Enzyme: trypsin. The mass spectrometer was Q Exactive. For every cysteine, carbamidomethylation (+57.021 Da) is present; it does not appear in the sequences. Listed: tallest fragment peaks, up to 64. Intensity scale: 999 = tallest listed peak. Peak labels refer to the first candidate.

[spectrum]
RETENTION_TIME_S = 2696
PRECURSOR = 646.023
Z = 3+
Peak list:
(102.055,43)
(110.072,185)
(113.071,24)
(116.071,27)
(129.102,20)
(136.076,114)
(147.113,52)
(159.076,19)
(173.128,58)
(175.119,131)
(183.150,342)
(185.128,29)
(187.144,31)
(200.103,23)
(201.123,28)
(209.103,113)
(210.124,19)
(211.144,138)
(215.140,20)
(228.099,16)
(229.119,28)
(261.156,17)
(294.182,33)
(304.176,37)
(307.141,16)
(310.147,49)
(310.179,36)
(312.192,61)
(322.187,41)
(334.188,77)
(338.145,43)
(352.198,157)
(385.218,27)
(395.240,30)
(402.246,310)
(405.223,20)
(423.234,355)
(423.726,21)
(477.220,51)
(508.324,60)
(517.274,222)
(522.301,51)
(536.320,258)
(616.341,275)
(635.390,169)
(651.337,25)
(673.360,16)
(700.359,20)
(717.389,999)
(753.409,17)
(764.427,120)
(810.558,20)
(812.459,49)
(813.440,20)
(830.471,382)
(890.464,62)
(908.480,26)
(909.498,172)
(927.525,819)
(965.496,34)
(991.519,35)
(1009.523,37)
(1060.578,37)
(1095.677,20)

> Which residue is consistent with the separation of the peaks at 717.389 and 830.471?
The distance between the peaks is 113.082, which fits the residue mass of leucine or isoleucine (L/I), 113.084.

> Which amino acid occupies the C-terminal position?
Arginine (R)

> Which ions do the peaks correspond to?
175.119 is y1 +R | 402.246 is y3 +NL | 517.274 is y4 +D | 616.341 is y5 +V | 717.389 is y6 +T | 830.471 is y7 +L | 927.525 is y8 +P | 651.337 is y12^2 | 215.140 is b2 +IT | 352.198 is b3 +H | 423.234 is b4 +A | 536.320 is b5 +L | 635.390 is b6 +V | 764.427 is b7 +E | 908.480 is b9 +SG | 1009.523 is b10 +T | 385.218 is y3-NH3 | 700.359 is y6-NH3 | 812.459 is y7-H2O | 813.440 is y7-NH3 | 334.188 is b3-H2O | 405.223 is b4-H2O | 890.464 is b9-H2O | 991.519 is b10-H2O | 187.144 is a2 | 395.240 is a4 | 508.324 is a5 | 159.076 is int. GT | 173.128 is int. TV-CO | 183.150 is int. PL-CO | 185.128 is int. AL | 201.123 is int. TV | 209.103 is int. HA | 211.144 is int. PL | 229.119 is int. VE | 294.182 is int. TPL-H2O | 312.192 is int. TPL | 322.187 is int. HAL | 102.055 is Imm-E | 110.072 is Imm-H

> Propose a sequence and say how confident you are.
ITHALVESGTPLTVDNLR, probability 99%